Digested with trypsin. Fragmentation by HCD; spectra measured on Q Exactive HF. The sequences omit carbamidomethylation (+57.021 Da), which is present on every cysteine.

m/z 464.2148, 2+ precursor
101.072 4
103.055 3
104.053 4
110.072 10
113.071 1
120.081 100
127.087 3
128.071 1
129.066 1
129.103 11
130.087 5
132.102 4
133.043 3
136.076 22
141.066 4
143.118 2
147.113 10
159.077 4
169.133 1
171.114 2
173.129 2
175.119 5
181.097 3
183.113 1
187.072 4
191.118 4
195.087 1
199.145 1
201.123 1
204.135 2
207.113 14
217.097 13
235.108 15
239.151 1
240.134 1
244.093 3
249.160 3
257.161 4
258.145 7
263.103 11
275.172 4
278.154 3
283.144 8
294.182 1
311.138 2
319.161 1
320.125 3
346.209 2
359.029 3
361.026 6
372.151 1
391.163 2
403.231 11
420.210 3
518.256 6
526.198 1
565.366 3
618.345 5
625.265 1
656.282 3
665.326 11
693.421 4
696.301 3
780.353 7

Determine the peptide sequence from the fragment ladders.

With m/z 464.2148 and charge 2+, the precursor has a neutral mass of 926.415 Da.

y series, read from the C-terminus, starting from water plus a proton (19.018):
y1 147.113: +128.095 = K
y2 275.172: +128.059 = Q
y3 346.209: +71.037 = A
y4 403.231: +57.022 = G
y5 518.256: +115.025 = D
y6 665.326: +147.070 = F
y7 780.353: +115.027 = D
MH+ minus the last y ion: 147.07 = F

This spectrum was matched to FDFDGAQK, which has a computed mass of 926.413 Da.

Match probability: 0.99
Annotated peaks:
- 101.07: imm(Q)
- 120.08: imm(F)
- 129.07: int. GA
- 129.10: y1-H2O
- 130.09: y1-NH3
- 147.11: y1
- 235.11: a2
- 244.09: int. DGA
- 257.16: y2-H2O
- 258.15: y2-NH3
- 263.10: b2
- 275.17: y2
- 320.13: int. FDG
- 346.21: y3
- 372.15: int. DGAQ
- 391.16: int. FDGA
- 403.23: y4
- 518.26: y5
- 665.33: y6
- 780.35: y7